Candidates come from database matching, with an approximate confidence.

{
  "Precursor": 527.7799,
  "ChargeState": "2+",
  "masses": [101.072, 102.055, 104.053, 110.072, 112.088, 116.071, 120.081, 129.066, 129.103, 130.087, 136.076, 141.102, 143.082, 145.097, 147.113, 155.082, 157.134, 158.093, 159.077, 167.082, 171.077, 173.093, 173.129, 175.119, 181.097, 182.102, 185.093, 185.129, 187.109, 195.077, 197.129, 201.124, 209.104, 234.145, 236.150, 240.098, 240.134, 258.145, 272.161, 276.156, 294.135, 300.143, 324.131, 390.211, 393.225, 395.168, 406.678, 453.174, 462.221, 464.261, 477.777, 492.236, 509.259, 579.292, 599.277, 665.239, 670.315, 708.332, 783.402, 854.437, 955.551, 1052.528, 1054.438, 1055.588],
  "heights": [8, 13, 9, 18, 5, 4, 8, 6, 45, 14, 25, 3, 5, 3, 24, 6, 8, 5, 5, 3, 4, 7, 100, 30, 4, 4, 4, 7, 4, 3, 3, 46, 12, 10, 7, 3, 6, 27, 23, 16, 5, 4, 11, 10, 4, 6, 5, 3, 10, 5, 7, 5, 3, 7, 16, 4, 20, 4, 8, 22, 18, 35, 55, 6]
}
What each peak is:
173.129	a2
201.124	b2
129.103	y1-18
258.145	y2-18
147.113	y1
272.161	b3
854.437	y8
670.315	y6
110.072	immonium H
599.277	y5
276.156	y2
130.087	y1-17
102.055	immonium E
209.104	int AH
324.131	int HAD
462.221	y4
390.211	b8^2+
783.402	y7
157.134	int LA-28
185.129	int LA
395.168	int AHAD
393.225	int ALAH
300.143	y5^2+
453.174	int HADE
Candidates:
1) SLALAHADEK (prob. 0.99)
Theoretical neutral mass: 1053.5455 Da
Matched intensity: 58%
Bond coverage: 7 of 9
Species: Homo sapiens
Cleavage: one end was not made by the enzyme
Residues whose order the peaks leave open: S1-L2, A7-D8

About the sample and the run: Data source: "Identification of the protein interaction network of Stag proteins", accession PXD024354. Taxon: Homo sapiens. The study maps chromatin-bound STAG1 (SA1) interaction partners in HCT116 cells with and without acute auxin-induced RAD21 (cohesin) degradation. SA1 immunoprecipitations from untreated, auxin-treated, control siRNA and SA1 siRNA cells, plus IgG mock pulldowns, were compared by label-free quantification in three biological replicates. Sample details: strain: HCT116 RAD21-mAID-mClover OsTIR1; material: chromatin-bound protein immunoprecipitate. The digest was prepared with trypsin. Measured on Q Exactive. Peaks come from MaxQuant's processed lists, in which most multiply charged fragments are given as 1+.